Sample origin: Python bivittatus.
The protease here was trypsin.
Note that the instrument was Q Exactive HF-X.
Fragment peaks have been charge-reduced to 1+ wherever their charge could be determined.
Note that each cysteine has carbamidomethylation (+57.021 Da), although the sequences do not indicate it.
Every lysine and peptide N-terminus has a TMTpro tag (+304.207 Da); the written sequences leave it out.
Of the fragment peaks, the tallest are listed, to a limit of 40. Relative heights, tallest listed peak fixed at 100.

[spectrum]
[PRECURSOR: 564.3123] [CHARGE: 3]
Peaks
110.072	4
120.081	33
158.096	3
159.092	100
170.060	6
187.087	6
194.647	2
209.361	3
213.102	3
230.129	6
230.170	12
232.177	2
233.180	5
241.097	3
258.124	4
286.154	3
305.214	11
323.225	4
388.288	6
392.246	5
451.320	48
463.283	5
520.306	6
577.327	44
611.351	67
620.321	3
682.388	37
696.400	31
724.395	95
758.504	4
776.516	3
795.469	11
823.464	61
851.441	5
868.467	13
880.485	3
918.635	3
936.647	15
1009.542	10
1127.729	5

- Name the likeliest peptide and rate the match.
  SAGGFVWACK
Probability: 99%

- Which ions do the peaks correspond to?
  159.092 = Imm-W, 724.395 = b5, 611.351 = y2, 823.464 = b6, 451.320 = y1, 577.327 = b4, 682.388 = y3, 120.081 = Imm-F, 696.400 = a5, 868.467 = y4, 795.469 = a6, 305.214 = tag ion, 1009.542 = b7, 230.129 = internal WA-CO, 520.306 = b3, 851.441 = y4-NH3, 392.246 = b1, 463.283 = b2, 258.124 = internal WA, 286.154 = internal VW

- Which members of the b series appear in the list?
  b1, b2, b3, b4, b5, b6 and b7.

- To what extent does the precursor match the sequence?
  Referenced to the computed m/z of 564.3125, the error is -0.4 ppm.